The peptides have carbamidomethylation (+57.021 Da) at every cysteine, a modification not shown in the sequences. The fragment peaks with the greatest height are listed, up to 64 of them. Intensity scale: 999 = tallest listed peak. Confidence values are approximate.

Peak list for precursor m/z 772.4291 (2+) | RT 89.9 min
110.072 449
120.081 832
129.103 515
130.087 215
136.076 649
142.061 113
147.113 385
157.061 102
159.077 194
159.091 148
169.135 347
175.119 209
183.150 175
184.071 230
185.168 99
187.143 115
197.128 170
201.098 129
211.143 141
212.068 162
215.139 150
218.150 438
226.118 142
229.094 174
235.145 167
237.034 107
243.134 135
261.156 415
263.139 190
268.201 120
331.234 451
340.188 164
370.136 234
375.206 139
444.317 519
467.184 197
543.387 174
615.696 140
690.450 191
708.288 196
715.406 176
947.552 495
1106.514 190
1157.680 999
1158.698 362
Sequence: SANNPLEQFVLLAK
Match confidence: 99%
Other possibilities: -
Modified residues: none
Molecular formula: C70H114N18O21
Precursor mass error: +2.0 ppm
Matched intensity: 57%
Bonds covered: 9 of 13
Neutral mass: 1542.844 Da
Peak assignments: 147.113 (y1) | 218.150 (y2) | 331.234 (y3) | 444.317 (y4) | 543.387 (y5) | 690.450 (y6) | 947.552 (y8) | 1157.680 (y10) | 159.077 (b2) | 129.103 (y1-H2O) | 130.087 (y1-NH3) | 370.136 (b4-NH3) | 467.184 (b5-NH3) | 183.150 (int PL-CO) | 201.098 (int NN-CO) | 211.143 (int PL) | 215.139 (int LE-CO) | 229.094 (int NN) | 243.134 (int LE) | 340.188 (int PLE) | 120.081 (Imm-F)

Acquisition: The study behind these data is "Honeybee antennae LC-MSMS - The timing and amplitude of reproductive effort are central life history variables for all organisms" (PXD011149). The biological material was derived from Apis mellifera. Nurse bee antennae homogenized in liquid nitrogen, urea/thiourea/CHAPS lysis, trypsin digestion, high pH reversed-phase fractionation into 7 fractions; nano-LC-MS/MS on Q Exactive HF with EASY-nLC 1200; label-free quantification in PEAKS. Proteins were cut into peptides with trypsin.